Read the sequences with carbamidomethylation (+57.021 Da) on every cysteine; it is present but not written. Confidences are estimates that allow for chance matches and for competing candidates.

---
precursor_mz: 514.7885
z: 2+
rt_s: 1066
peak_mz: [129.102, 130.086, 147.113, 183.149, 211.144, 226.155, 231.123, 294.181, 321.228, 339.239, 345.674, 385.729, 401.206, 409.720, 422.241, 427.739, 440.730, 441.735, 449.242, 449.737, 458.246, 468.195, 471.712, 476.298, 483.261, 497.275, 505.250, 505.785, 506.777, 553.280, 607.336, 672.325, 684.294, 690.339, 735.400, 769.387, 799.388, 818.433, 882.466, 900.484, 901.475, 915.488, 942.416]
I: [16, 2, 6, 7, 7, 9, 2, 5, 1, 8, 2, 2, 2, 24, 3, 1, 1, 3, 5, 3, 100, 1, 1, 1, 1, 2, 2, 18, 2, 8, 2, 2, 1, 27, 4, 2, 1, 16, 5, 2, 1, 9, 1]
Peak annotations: 458.246 -> y7 2+ | 690.339 -> y5 | 409.720 -> y6 2+ | 505.785 -> prec-H2O 2+ | 818.433 -> y6 | 129.102 -> y1-H2O | 915.488 -> y7 | 226.155 -> PK internal | 339.239 -> b3 | 553.280 -> y4 | 183.149 -> a2 | 211.144 -> b2 | 147.113 -> y1 | 294.181 -> y2 | 882.466 -> b7 | 735.400 -> b6 | 449.737 -> y7-NH3 2+ | 441.735 -> b7 2+ | 422.241 -> y3 | 345.674 -> y5 2+ | 401.206 -> y6-NH3 2+ | 607.336 -> b5 | 769.387 -> PKHMQF internal | 130.086 -> y1-NH3 | 321.228 -> b3-H2O | 476.298 -> b4
Proposed peptide: LPKHMQFK
Probability: 99%
Modified residues: none
Chemical formula: C48H77N13O10S
Cleavages seen: 7 of 7
Precursor neutral mass: 1027.562 Da
Order not fixed by the main ion series: none

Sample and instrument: Recorded for this sample: run type: standard. The experiment used HCD for fragmentation. The sample consists of synthetic peptides.